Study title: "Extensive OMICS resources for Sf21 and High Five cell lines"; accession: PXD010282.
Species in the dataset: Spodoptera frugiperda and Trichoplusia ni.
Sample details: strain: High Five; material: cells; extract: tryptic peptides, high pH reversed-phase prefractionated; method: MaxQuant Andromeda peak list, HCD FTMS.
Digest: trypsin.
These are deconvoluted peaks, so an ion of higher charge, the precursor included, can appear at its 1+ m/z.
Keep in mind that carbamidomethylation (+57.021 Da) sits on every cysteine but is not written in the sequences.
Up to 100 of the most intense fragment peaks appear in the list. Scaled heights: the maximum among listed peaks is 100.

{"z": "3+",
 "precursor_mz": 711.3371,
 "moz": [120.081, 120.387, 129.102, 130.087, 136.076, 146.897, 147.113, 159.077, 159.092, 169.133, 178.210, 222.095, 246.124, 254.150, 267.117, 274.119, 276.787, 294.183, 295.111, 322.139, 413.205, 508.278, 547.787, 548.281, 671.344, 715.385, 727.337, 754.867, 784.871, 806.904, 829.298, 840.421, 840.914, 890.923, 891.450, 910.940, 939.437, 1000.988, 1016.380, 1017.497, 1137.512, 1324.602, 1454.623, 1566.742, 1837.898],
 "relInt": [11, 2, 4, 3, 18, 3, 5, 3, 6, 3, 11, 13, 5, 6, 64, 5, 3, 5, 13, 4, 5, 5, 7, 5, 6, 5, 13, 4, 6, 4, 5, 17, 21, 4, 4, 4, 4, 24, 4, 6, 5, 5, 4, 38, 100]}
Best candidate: MYGTLLEDDLRGDTSGNFK
Match confidence: 0.99
Close rivals: none found
Chemical formula: C91H142N24O33S
Calculated mass: 2130.9892 Da
Explained intensity: 70%
Backbone bonds with an ion: 10 of 18
Protein match: Annexin (LOC113504468, A0A7E5WPC2)
Position in protein: 287-305
Protein's organism: Trichoplusia ni
Precursor neutral mass: 2130.989 Da
Order not shown by the fragments: L10-N17
Peak identities: y1 at 147.113; y2 at 294.183; y10++ at 547.787; y12 at 1324.602; y13++ at 727.337; y14 at 1566.742; y15++ at 840.421; y16++ at 890.923; y17 at 1837.898; y18++ at 1000.988; b2 at 295.111; y1-H2O at 129.102; y1-NH3 at 130.087; y17-NH3++ at 910.940; a2 at 267.117; int. GT at 159.077; int. YGT at 322.139; imm. F at 120.081; imm. Y at 136.076